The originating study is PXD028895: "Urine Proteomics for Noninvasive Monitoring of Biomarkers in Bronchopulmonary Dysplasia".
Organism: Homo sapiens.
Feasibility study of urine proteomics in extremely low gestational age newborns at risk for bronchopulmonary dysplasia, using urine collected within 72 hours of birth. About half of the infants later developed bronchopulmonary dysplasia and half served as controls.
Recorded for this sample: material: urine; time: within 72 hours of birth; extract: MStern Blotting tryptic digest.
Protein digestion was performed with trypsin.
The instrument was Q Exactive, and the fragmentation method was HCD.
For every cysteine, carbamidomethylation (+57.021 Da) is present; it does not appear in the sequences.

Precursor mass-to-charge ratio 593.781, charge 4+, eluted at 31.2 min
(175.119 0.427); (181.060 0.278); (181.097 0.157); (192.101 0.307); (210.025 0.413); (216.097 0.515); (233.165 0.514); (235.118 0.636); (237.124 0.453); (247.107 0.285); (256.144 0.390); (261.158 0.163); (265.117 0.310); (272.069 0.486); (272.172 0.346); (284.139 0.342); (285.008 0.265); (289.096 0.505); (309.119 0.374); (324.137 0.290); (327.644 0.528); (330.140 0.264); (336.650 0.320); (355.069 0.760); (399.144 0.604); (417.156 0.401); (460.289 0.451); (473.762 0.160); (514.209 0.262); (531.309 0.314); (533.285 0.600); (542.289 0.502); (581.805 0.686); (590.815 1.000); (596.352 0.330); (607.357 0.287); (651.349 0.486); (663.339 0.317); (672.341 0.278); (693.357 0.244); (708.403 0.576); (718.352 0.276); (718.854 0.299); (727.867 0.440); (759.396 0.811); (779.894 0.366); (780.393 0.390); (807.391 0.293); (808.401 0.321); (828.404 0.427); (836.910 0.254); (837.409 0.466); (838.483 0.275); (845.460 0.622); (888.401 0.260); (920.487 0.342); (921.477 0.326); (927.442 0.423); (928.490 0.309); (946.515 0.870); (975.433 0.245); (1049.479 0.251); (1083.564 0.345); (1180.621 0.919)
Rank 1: QCQPWNSQYPHTHTFTALR (very high, 99%)
Molecular formula: C105H150N32O30S | Monoisotopic mass: 2371.0916 Da | Cleavages seen: 14 of 18 | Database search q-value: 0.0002 | From protein: Inactive tyrosine-protein kinase transmembrane receptor ROR1 (ROR1, Q01973) | Location: 333-351 | Species: Homo sapiens | Order taken from the database: Q1-C2, S7-Q8, T16-L18
Annotated peaks: 175.119 y1 | 216.097 int(SQ) | 235.118 int(PH) | 256.144 int(PW-CO) | 272.069 b2-NH3 | 284.139 int(PW) | 289.096 b2 | 330.140 int(NSQ) | 399.144 b3-H2O | 417.156 b3 | 460.289 y4 | 473.762 y8^2 | 514.209 b4 | 533.285 y9-H2O^2 | 542.289 y9^2 | 581.805 y10-H2O^2 | 590.815 y10^2 | 607.357 y5 | 663.339 y11-H2O^2 | 672.341 y11^2 | 708.403 y6 | 727.867 y12-NH3^2 | 779.894 y13^2 | 780.393 y13^2 isotope | 828.404 y14-NH3^2 | 836.910 y14^2 | 837.409 y14^2 isotope | 845.460 y7 | 928.490 y8-H2O | 946.515 y8 | 1083.564 y9 | 1180.621 y10